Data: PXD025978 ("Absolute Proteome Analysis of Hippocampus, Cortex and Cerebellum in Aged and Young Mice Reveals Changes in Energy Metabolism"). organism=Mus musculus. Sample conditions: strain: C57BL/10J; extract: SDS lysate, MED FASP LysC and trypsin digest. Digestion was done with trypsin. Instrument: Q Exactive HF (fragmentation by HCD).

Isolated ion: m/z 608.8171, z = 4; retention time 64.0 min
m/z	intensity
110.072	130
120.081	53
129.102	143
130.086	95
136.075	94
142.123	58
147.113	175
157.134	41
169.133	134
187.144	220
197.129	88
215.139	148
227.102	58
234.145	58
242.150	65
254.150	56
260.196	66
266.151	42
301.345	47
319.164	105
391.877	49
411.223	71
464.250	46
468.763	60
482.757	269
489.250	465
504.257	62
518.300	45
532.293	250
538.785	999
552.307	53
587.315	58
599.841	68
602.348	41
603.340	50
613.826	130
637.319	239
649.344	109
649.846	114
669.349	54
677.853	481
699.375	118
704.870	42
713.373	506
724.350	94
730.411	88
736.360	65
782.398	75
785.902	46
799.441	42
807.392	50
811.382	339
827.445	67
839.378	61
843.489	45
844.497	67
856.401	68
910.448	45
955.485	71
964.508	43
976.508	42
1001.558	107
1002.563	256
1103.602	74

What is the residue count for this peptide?
A total of 22 residues.

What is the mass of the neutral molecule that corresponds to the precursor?
2431.239 Da, obtained as 4 × (m/z − 1.00728).

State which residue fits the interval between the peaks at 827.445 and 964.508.
gap=137.063; residue=histidine (H); residue mass=137.059

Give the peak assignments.
147.113	y(1)
411.223	y(3)
637.319	y(5)
319.164	y(5)^2
724.350	y(6)
811.382	y(7)
910.448	y(8)
504.257	y(9)^2
827.445	b(7)
964.508	b(8)
482.757	b(8)^2
532.293	b(9)^2
613.826	b(10)^2
649.344	b(11)^2
677.853	b(12)^2
713.373	b(13)^2
129.102	y(1)-18
130.086	y(1)-17
169.133	int(PV-28)
197.129	int(PV)
227.102	int(PE)
110.072	immonium H
136.075	immonium Y
649.846	b(11)^2 iso1

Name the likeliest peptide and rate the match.
QTARLWAHVYAGAPVSSPEYTK 99%

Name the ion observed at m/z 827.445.
The annotation at m/z 827.445 is b(7), which stands for the first 7 residues (QTARLWA), charge 1+.